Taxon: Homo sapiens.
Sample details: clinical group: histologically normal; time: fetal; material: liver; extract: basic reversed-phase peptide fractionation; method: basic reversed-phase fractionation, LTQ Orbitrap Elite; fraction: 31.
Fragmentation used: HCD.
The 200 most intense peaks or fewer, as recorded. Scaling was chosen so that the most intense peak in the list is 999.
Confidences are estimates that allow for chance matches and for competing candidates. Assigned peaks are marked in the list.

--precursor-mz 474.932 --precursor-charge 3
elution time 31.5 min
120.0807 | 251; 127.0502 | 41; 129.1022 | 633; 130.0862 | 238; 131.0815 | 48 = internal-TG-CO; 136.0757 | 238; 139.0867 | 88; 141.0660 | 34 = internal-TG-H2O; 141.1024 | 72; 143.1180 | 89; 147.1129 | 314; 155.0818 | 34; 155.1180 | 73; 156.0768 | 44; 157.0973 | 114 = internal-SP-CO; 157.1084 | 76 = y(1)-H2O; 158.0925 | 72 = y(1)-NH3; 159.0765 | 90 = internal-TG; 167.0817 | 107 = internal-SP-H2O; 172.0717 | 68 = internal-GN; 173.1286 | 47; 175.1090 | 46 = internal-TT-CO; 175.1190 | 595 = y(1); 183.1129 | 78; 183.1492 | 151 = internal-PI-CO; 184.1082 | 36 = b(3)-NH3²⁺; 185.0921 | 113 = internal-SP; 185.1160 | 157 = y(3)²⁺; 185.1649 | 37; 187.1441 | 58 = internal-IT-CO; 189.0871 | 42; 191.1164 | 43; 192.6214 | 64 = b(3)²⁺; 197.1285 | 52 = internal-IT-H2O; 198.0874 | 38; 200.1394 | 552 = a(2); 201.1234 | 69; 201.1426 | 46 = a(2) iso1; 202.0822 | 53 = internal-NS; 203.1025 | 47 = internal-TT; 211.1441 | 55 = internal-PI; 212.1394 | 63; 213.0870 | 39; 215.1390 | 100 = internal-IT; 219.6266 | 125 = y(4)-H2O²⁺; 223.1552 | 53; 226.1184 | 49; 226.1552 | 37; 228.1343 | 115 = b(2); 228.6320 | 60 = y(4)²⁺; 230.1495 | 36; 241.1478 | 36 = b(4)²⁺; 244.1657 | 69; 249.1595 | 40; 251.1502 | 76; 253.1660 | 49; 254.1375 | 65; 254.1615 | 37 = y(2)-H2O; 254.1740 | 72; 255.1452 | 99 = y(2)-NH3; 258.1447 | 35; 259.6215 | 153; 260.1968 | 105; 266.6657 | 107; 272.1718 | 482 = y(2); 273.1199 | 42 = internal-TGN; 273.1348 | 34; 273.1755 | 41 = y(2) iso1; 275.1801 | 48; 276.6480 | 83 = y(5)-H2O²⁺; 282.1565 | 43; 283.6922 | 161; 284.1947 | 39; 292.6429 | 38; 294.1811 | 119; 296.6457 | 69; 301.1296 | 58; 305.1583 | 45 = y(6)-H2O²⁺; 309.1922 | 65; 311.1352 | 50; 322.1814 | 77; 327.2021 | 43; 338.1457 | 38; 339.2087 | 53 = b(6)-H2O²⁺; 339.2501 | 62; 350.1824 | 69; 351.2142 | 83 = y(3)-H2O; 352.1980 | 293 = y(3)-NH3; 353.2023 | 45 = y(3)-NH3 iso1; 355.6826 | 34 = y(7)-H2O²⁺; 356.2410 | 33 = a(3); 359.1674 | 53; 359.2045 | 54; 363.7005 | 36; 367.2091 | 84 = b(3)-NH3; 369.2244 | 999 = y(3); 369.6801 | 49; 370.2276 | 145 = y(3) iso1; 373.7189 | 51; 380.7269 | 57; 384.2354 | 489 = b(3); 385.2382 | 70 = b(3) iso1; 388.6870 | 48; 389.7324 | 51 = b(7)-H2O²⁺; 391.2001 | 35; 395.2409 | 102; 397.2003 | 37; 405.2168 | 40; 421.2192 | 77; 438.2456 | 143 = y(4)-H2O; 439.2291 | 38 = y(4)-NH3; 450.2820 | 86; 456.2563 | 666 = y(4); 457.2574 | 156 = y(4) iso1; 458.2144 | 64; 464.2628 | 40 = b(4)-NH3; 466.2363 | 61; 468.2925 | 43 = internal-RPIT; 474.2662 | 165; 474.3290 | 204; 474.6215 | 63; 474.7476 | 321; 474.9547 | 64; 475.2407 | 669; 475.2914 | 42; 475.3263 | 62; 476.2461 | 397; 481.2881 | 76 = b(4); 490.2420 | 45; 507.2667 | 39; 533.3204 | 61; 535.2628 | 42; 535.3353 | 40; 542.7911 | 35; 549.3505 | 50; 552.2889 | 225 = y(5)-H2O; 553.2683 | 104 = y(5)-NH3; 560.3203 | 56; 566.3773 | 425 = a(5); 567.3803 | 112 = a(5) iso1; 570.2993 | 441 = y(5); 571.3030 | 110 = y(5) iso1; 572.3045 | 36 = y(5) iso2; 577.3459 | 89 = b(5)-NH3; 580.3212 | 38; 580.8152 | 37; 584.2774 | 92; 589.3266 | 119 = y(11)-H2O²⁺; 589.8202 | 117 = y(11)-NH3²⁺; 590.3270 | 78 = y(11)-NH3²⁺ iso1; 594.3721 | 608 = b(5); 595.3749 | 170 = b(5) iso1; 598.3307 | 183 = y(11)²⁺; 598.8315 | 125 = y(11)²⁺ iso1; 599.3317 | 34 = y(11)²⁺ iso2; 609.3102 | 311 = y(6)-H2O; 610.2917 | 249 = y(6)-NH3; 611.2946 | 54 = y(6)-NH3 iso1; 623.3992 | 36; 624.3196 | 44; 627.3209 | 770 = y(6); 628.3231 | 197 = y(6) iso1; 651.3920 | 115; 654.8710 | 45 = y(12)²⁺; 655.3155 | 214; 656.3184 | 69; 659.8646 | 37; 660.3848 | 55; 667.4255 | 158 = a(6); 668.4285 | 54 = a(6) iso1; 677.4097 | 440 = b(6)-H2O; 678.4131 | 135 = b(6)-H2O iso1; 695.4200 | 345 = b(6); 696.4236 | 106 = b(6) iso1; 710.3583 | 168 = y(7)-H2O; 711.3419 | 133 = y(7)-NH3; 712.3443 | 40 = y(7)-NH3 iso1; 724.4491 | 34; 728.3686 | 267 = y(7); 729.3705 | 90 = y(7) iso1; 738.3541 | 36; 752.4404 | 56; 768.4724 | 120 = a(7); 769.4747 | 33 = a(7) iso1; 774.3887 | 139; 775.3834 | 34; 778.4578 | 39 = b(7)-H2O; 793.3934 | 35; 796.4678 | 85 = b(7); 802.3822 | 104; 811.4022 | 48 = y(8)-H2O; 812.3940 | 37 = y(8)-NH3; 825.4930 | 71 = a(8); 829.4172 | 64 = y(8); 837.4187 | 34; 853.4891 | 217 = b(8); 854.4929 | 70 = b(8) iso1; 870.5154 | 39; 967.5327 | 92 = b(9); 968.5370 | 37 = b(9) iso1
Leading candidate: NIRPITTGNSPPR (99%)
Matched intensity: 62%
Backbone bonds with an ion: 12 of 12
Source protein: Replication protein A 70 kDa DNA-binding subunit (RPA1, P27694)
Residues: 29-41
Neutral mass: 1421.774 Da